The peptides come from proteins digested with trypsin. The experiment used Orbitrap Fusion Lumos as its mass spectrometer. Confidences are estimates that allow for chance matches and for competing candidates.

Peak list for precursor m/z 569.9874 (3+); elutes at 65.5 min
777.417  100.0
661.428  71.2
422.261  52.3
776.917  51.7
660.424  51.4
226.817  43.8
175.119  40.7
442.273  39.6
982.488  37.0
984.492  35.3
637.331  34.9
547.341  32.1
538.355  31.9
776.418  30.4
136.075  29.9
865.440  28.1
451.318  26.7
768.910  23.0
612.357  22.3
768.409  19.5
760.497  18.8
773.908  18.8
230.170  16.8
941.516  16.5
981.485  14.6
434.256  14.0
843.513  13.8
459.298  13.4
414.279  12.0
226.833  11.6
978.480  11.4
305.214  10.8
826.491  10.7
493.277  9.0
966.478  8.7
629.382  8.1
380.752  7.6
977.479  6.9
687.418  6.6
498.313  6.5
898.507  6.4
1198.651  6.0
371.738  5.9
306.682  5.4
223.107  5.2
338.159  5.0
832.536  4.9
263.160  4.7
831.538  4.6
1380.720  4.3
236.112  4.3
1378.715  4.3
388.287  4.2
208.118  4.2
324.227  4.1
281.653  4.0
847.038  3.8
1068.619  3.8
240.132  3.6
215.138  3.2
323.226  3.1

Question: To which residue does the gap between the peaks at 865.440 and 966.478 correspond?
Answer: A residue mass of 101.048, that of threonine (T), matches the observed gap of 101.038.

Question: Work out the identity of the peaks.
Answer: 422.261: y7^2, 175.119: y1, 637.331: b4, 865.440: b6, 612.357: y5-17, 941.516: y8-17, 843.513: y7, 305.214: intact tag, 826.491: y7-17, 493.277: b2, 966.478: b7, 629.382: y5, 498.313: y4-17, 1198.651: y11-17, 371.738: y6^2, 306.682: y5-17^2

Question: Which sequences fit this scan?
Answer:
- (+304.21)-GMSGLDTLNALRR - 99%